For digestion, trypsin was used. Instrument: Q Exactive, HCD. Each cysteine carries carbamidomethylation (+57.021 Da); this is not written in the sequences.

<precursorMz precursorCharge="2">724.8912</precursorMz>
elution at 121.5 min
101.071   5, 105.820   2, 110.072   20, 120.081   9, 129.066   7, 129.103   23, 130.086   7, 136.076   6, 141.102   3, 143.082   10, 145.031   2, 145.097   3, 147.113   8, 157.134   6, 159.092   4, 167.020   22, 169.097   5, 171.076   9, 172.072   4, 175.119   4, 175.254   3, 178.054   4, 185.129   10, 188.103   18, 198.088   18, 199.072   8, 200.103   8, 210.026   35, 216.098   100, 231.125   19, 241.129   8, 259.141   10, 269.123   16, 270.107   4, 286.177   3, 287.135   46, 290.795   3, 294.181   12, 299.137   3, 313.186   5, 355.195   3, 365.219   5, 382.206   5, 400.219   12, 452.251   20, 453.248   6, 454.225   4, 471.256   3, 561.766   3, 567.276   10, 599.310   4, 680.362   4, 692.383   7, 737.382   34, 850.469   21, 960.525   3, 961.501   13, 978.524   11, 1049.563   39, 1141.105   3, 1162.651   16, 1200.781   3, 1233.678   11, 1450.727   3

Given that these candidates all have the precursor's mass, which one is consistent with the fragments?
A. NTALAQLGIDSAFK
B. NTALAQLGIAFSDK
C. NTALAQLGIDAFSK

The answer is NTALAQLGIDSAFK, option A.

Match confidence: 0.99
Peak identities:
ion	m/z
immonium Q	101.071
immonium F	120.081
y1-H2O	129.103
y1-NH3	130.086
y1	147.113
AL-CO internal	157.134
AL internal	185.129
a2	188.103
b2-H2O	198.088
b2-NH3	199.072
AQ internal	200.103
b2	216.098
a3	259.141
b3-H2O	269.123
b3-NH3	270.107
TAL internal	286.177
b3	287.135
y2	294.181
LAQ internal	313.186
y3	365.219
b4-H2O	382.206
b4	400.219
y4	452.251
b5-H2O	453.248
b5-NH3	454.225
b5	471.256
y5	567.276
b6	599.310
y6	680.362
y7	737.382
y8	850.469
y9-NH3	961.501
y9	978.524
y10	1049.563
y11	1162.651
y12	1233.678